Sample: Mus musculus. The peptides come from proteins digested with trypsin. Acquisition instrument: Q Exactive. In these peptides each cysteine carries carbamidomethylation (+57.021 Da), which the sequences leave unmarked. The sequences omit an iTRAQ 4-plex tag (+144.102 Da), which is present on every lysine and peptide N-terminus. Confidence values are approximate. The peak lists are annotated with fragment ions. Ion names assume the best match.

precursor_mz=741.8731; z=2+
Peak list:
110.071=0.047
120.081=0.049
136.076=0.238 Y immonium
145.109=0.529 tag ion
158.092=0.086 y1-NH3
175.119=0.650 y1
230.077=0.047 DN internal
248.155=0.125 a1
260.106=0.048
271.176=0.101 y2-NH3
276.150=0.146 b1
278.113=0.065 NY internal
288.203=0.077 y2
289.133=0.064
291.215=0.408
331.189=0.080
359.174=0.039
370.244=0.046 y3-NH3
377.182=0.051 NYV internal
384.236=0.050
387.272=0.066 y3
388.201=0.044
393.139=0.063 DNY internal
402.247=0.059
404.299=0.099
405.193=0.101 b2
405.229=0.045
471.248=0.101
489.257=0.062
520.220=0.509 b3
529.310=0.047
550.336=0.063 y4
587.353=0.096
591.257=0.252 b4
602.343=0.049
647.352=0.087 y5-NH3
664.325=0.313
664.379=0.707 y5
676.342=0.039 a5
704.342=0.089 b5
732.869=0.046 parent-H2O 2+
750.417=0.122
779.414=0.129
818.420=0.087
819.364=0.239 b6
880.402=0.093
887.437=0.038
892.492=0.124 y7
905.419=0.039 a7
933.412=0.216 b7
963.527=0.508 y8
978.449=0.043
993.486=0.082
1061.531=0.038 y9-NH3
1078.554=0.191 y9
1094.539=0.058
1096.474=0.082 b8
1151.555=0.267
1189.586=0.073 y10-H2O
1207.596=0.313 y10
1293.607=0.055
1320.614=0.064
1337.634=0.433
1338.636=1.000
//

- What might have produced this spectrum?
  - MEDALDNYVIR (almost certain, 99%)

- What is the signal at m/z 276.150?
  The peak at m/z 276.150 belongs to b1, i.e. the first residue (M), charge 1+.